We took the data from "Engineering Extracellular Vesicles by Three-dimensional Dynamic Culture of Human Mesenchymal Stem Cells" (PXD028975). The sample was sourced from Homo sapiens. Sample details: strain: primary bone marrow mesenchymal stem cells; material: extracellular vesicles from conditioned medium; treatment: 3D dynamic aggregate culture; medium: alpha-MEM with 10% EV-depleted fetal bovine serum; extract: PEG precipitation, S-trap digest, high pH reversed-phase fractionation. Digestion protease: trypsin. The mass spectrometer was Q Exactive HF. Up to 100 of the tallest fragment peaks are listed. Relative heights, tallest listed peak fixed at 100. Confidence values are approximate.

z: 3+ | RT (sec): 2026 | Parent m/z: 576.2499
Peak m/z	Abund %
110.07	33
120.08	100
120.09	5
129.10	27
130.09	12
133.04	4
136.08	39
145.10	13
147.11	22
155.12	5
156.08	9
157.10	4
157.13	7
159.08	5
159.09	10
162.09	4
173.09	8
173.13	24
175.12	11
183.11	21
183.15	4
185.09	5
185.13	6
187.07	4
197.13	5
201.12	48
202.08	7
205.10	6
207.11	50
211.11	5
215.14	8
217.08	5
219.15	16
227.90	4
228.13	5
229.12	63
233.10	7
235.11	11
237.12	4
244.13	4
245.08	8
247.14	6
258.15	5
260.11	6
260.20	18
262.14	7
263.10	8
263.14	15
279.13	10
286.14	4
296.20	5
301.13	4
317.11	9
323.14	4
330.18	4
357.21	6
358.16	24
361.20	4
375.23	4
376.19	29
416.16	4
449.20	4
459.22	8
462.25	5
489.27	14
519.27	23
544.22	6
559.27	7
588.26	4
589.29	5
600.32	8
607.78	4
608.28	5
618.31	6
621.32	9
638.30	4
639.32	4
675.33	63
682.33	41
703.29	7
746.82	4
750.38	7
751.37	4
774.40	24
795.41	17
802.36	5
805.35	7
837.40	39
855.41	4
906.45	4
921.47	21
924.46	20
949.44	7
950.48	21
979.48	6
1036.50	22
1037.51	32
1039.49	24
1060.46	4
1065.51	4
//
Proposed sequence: SFDYHQFVDET[Dehydrated]NDK [0.60]; else SFDYHQFVD[Dehydrated]ETNDK [0.05]; else SFDYHQFVDE[Dehydrated]TNDK [0.05]
Peak labels (best match): 110.07 (H immonium) | 120.08 (F immonium) | 129.10 (y1-H2O) | 130.09 (y1-NH3) | 136.08 (Y immonium) | 147.11 (y1) | 207.11 (a2) | 235.11 (b2) | 244.13 (y2-H2O) | 262.14 (y2) | 376.19 (y3) | 416.16 (internal DYH) | 459.22 (y4) | 544.22 (internal DYHQ) | 588.26 (y5) | 607.78 (y10^2) | 608.28 (y10^2 isotope) | 703.29 (y6) | 746.82 (y12^2) | 802.36 (y7) | 949.44 (y8) | 1060.46 (y9-NH3)